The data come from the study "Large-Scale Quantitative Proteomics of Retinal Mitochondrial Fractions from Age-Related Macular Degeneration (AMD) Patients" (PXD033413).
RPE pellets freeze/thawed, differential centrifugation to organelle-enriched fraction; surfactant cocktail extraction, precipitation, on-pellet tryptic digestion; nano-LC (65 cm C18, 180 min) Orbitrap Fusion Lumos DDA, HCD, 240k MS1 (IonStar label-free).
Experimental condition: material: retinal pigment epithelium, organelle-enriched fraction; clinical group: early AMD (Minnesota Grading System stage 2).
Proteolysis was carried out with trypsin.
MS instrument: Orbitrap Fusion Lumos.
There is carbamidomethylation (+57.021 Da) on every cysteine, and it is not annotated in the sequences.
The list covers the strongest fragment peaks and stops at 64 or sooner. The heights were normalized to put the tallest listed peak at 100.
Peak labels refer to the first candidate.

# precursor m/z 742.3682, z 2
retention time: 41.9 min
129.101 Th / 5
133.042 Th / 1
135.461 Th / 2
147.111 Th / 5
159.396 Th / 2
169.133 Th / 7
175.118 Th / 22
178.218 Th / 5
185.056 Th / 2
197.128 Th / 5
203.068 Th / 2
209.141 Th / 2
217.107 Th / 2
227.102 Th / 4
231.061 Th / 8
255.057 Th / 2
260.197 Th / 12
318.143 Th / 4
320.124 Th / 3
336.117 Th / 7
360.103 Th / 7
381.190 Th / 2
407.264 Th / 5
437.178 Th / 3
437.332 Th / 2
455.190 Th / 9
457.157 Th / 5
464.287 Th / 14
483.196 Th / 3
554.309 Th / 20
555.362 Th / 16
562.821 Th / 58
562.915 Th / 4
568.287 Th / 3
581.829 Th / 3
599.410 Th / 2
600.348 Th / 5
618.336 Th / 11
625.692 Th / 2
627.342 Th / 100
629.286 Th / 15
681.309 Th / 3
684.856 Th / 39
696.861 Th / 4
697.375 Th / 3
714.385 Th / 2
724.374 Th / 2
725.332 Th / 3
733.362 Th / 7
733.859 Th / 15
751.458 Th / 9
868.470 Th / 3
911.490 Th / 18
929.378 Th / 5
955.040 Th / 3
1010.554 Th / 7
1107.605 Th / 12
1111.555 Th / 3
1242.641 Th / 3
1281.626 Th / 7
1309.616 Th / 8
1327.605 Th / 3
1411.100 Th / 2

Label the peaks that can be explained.
175.118 y1; 555.362 y5; 562.821 y10++; 627.342 y11++; 684.856 y12++; 231.061 b2; 360.103 b3; 457.157 b4; 929.378 b8; 1309.616 b12; 751.458 y7-NH3; 911.490 y8-NH3; 1010.554 y9-NH3; 1107.605 y10-NH3; 554.309 y10-NH3++; 618.336 y11-H2O++; 203.068 a2; 1281.626 a12; 733.362 prec-H2O++; 733.859 prec-NH3++; 169.133 internal PV-CO; 197.128 internal PV; 227.102 internal EP; 133.042 immonium C(cam)

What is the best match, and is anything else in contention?
DDEPVCGRPLGIR (prob. 99%)